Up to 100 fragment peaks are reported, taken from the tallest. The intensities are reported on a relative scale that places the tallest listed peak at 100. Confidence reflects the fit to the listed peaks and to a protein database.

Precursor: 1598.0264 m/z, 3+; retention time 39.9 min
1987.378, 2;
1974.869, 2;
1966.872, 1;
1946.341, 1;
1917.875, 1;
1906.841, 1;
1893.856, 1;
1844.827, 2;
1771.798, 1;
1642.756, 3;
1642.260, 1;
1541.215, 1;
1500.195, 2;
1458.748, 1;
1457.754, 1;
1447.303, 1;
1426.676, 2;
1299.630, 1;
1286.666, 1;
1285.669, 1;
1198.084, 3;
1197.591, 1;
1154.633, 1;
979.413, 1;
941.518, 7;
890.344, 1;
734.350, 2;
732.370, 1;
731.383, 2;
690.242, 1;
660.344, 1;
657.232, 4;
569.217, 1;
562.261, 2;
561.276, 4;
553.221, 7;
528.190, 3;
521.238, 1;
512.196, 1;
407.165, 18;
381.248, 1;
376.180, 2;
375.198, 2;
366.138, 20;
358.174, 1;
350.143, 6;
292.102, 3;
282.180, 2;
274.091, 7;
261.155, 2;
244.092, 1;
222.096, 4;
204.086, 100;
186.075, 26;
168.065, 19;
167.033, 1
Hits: unidentified
Observed mass: 4791.057 Da

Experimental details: Proteolysis: trypsin. Precursor fragmentation: HCD.